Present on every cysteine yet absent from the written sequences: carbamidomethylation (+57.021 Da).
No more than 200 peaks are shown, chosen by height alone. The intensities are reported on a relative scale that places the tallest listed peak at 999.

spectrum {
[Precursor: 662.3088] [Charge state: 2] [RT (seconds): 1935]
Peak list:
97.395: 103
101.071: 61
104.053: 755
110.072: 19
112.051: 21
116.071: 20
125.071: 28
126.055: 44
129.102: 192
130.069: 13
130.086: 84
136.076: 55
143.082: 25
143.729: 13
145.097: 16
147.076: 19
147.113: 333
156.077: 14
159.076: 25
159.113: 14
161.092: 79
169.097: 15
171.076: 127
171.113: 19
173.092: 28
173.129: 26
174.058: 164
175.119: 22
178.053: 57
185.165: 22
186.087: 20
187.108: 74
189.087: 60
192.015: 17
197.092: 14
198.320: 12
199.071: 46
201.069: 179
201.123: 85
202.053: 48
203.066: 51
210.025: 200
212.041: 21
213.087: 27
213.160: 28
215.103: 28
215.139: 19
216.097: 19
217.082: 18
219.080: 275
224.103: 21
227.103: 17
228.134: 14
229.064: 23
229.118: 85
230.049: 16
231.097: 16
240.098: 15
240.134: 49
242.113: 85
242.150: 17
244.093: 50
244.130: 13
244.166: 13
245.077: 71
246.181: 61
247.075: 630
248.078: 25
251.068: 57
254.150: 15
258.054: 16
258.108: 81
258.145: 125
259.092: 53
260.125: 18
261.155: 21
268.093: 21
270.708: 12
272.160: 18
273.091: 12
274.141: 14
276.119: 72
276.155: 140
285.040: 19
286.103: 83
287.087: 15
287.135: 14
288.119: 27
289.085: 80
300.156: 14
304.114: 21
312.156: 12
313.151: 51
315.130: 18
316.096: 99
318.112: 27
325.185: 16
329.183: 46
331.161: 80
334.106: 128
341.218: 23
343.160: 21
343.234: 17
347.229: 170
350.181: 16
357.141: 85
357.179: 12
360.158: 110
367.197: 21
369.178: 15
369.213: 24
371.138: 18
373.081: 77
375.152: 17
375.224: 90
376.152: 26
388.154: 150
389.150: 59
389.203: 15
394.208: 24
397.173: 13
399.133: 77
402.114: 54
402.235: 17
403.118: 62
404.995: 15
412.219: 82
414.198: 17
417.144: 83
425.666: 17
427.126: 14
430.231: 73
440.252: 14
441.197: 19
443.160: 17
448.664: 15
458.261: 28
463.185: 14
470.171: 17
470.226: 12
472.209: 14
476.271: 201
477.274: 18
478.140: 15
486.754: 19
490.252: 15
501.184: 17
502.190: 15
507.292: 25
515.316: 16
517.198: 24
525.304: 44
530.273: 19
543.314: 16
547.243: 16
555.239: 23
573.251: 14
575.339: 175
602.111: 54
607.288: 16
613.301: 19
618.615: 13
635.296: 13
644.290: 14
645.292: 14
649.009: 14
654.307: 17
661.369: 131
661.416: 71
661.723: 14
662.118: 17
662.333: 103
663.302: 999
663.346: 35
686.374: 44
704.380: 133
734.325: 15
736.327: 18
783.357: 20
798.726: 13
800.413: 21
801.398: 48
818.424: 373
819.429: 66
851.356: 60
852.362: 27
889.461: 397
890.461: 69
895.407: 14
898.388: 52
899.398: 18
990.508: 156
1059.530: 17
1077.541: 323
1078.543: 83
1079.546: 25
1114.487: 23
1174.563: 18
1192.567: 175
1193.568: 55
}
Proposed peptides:
1. MDSTANEVETVK - very high
Molecular formula: C53H90N14O23S | Calculated mass: 1322.6024 Da | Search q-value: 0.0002 | Source protein: Protein disulfide-isomerase (PLOB_00012322, A0ABN8QYD3)
Ions assigned: 104.053 (imm M), 129.102 (y1-H2O), 130.086 (y1-NH3), 145.097 (internal-TA-CO), 147.113 (y1), 161.092 (internal-ST-CO), 171.076 (internal-ST-H2O), 173.092 (internal-TA), 173.129 (internal-TV-CO), 186.087 (internal-AN), 189.087 (internal-ST), 201.123 (internal-TV), 203.066 (internal-DS), 213.087 (internal-ET-H2O), 216.097 (internal-NE-CO), 219.080 (a2), 229.064 (b2-H2O), 229.118 (internal-EV), 231.097 (internal-ET), 242.113 (internal-STA-H2O), 244.093 (internal-NE), 246.181 (y2), 247.075 (b2), 248.078 (b2 isotope), 260.125 (internal-STA), 286.103 (internal-DST-H2O), 287.135 (internal-TAN), 304.114 (internal-DST), 315.130 (internal-ANE), 316.096 (b3-H2O), 334.106 (b3), 343.160 (internal-NEV), 347.229 (y3), 375.152 (internal-DSTA), 414.198 (internal-ANEV), 417.144 (b4-H2O), 458.261 (y4-H2O), 476.271 (y4), 477.274 (y4 isotope), 486.754 (y9-H2O++), 530.273 (y10-H2O++), 575.339 (y5), 686.374 (y6-H2O), 704.380 (y6), 800.413 (y7-H2O), 801.398 (y7-NH3), 818.424 (y7), 819.429 (y7 isotope), 889.461 (y8), 890.461 (y8 isotope), 990.508 (y9), 1059.530 (y10-H2O), 1077.541 (y10), 1078.543 (y10 isotope), 1079.546 (y10 2nd isotope), 1174.563 (y11-H2O), 1192.567 (y11), 1193.568 (y11 isotope)

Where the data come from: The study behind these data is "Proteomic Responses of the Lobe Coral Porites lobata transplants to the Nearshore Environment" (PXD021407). The material is from Porites lobata. Coral host S9 fraction in 6 M urea, centrifuged to remove zooxanthellae; reduced, alkylated, trypsin-digested; nanoLC C18 (5-35% acetonitrile, 90 min) on Q Exactive, top-20 DDA, triplicate injections, QC every 5th injection. Sample details: material: coral fragment; extract: host S9 post-mitochondrial protein fraction, tryptic digest. Digest: trypsin. The instrument was Q Exactive, and the fragmentation method was HCD.